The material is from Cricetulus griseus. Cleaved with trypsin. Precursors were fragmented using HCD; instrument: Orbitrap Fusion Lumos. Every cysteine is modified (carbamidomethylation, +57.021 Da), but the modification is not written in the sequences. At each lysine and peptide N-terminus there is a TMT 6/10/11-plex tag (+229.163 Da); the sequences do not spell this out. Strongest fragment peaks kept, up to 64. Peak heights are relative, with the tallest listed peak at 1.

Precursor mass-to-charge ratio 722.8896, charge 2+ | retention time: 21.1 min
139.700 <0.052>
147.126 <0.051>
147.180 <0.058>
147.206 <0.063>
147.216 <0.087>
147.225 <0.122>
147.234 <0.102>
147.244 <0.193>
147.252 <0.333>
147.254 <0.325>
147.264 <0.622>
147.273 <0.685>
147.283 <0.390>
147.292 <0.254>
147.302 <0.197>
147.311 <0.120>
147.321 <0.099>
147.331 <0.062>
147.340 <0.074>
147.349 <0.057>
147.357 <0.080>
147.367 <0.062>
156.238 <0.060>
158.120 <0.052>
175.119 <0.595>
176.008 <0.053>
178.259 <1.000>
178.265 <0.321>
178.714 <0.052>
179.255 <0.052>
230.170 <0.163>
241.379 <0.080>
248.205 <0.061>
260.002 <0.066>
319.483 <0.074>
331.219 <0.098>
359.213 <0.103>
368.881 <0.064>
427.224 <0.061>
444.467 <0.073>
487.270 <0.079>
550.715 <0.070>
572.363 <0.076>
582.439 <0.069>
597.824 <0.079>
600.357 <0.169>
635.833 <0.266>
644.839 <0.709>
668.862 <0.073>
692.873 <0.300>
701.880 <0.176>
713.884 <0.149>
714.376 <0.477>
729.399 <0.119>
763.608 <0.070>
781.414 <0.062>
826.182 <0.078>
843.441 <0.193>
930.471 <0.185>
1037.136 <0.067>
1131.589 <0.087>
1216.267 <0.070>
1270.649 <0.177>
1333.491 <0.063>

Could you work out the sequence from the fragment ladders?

Precursor neutral mass is 1443.765 Da (m/z 722.8896, charge state 2+).

The b ladder begins at 1.007 (a proton) and is read from the N-terminus:
b1 359.213: +358.206 = E with the terminal +229.16
b2 487.270: +128.057 = Q
b3 600.357: +113.087 = L/I
b4 729.399: +129.042 = E
b5 843.441: +114.042 = N
b6 930.471: +87.030 = S
b? 1270.649: +340.178 = residues not identified by this step
MH+ - H2O - last b ion: 156.11 = R

So far the sequence reads EQLENS[340.178 Da]R, with masses in place of the unread parts. I and L are not distinguished.

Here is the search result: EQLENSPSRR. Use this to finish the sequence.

340.178 Da is PSR, whose residues add up to 340.186.
The peptide's calculated mass is 1443.763 Da.

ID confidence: 99%
Assigned peaks:
y1 175.12
y2 331.22
b1 359.21
b2 487.27
b3 600.36
b4 729.40
b5 843.44
b6 930.47
b9 1270.65
b9^2+ 635.83
a3 572.36
prec-H2O^2+ 713.88
prec-NH3^2+ 714.38
whole tag 230.17